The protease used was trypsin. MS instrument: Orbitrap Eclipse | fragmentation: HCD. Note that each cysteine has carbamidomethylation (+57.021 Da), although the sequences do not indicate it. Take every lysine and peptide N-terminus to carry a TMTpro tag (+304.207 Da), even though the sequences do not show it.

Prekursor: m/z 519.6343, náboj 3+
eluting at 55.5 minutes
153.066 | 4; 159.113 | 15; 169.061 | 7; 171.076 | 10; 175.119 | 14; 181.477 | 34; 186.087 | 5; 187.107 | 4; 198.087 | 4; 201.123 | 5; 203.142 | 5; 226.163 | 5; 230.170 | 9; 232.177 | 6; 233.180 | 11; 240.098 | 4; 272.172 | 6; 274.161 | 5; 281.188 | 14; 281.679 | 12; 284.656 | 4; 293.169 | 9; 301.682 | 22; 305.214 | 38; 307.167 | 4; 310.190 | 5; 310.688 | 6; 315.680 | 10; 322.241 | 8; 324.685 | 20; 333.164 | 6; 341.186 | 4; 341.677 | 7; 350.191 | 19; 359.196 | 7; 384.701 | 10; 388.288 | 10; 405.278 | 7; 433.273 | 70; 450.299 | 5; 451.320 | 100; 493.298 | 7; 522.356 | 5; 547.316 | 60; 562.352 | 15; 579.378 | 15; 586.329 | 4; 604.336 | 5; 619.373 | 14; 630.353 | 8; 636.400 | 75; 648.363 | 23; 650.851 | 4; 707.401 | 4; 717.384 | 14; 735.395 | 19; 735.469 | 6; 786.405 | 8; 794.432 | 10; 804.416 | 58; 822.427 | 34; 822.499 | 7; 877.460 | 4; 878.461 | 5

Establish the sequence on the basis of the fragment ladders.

At charge 3+, a precursor m/z of 519.6343 gives a neutral mass of 1555.881 Da.

y ladder as read from the C-terminus, with water plus a proton (19.018) as the base:
y1 451.320: +432.302 = K(+304.21)
y2 579.378: +128.058 = Q
y3 636.400: +57.022 = G
y4 735.469: +99.069 = V
y5 822.499: +87.030 = S
End of the y ladder to MH+: 734.39 = a gap, not read here

With a proton (1.007) as the starting point, the b ladder from the N-terminus reads:
b1 433.273: +432.266 = Q with the terminal +304.21
b2 547.316: +114.043 = N
b3 648.363: +101.047 = T
b4 735.395: +87.032 = S
b5 822.427: +87.032 = S

We match the spectrum to QNTSSVGQK, calculated mass 1555.882 Da.

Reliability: 99%
Annotated peaks: 451.320: y1; 226.163: y1++; 579.378: y2; 636.400: y3; 735.469: y4; 822.499: y5; 433.273: b1; 547.316: b2; 648.363: b3; 735.395: b4; 822.427: b5; 562.352: y2-NH3; 281.679: y2-NH3++; 619.373: y3-NH3; 310.190: y3-NH3++; 630.353: b3-H2O; 717.384: b4-H2O; 804.416: b5-H2O; 405.278: a1; 707.401: a4; 794.432: a5; 159.113: internal SV-CO; 186.087: internal GQ; 187.107: internal SV; 305.214: cleaved tag